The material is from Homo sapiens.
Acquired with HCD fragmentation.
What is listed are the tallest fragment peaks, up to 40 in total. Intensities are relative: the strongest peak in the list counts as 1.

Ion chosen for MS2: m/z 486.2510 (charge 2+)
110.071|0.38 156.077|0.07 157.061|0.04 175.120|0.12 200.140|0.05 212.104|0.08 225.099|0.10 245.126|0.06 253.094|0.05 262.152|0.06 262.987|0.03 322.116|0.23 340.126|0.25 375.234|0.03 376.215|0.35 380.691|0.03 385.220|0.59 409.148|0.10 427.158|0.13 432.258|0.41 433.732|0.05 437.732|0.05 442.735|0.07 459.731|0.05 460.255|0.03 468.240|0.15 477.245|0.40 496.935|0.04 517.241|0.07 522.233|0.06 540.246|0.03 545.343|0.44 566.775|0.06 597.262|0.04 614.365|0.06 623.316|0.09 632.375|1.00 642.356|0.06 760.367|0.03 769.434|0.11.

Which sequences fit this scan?
1. SDHSLGISR: 99%

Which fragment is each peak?
110.071 is imm(H); 175.120 is y1; 225.099 is HS internal; 245.126 is y2-NH3; 253.094 is DH internal; 262.152 is y2; 322.116 is b3-H2O; 340.126 is b3; 375.234 is y3; 376.215 is y7-H2O^2+; 385.220 is y7^2+; 409.148 is b4-H2O; 427.158 is b4; 432.258 is y4; 433.732 is y8-H2O^2+; 442.735 is y8^2+; 477.245 is parent-H2O^2+; 522.233 is b5-H2O; 540.246 is b5; 545.343 is y5; 597.262 is b6; 614.365 is y6-H2O; 632.375 is y6; 769.434 is y7

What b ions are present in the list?
b3, b4, b5 and b6.